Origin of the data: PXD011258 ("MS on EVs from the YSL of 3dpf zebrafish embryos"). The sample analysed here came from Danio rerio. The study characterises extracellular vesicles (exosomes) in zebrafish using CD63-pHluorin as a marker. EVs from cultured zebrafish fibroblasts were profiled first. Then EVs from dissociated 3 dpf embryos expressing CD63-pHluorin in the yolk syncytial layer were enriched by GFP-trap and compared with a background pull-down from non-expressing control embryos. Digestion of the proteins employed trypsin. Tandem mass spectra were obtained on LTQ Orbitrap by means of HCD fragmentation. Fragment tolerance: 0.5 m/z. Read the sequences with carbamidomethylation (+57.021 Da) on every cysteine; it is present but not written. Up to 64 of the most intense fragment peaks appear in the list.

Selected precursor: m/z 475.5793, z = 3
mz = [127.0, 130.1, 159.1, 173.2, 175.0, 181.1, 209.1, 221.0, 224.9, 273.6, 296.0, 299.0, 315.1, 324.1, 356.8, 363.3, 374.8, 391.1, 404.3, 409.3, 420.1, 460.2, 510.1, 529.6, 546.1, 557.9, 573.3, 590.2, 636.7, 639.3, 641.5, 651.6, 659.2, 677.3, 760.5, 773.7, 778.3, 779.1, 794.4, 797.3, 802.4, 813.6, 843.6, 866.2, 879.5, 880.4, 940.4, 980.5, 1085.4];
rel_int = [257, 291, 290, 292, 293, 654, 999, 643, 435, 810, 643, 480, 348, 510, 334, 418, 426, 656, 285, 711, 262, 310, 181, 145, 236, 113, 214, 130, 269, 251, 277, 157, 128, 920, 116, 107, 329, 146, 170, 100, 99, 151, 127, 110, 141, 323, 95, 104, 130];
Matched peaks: y1 = 175.0, y4 = 420.1, y6 = 590.2, y7 = 677.3, y8 = 778.3, y9 = 879.5, b2 = 209.1, b3 = 296.0, b5 = 546.1, b5++ = 273.6, b6++ = 324.1, b7++ = 374.8, b4-H2O = 391.1, a2 = 181.1, b4 or b8-H2O++ = 409.3, b12-H2O++ or y6-NH3 = 573.3, y8 isotope = 779.1
Proposed peptides:
* HASLHTTSLGTGSR	secure
Modifications: none; Formula: C58H97N21O21; Calculated mass: 1423.7168 Da; Matched intensity: 52%; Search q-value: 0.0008; Source protein: Fibronectin (fn1a, B0S602); Location: 266-279; Taxon: Danio rerio; Precursor neutral mass: 1423.716 Da; Order not fixed by the main ion series: H1-A2, L4-H5, L9-G10, T11-S13